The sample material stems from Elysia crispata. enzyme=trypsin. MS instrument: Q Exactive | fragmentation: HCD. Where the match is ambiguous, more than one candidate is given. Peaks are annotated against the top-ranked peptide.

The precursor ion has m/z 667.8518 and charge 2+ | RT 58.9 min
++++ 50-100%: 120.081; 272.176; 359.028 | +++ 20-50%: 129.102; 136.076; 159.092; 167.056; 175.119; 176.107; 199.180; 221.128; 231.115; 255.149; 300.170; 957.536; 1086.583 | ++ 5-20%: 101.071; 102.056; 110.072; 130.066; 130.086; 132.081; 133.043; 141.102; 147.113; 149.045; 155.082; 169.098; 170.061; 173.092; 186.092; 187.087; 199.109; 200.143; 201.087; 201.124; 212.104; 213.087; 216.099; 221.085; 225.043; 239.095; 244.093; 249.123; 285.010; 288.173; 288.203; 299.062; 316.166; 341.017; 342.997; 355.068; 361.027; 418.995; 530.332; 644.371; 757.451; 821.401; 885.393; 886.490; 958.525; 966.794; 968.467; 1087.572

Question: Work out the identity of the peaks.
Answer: 175.119 -> y1, 288.203 -> y2, 530.332 -> y4, 644.371 -> y5, 757.451 -> y6, 886.490 -> y7, 957.536 -> y8, 1086.583 -> y9, 249.123 -> b2, 231.115 -> b2-H2O, 221.128 -> a2, 102.056 -> immonium E, 120.081 -> immonium F

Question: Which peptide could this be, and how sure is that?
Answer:
  FTEAEINEILR (very strong)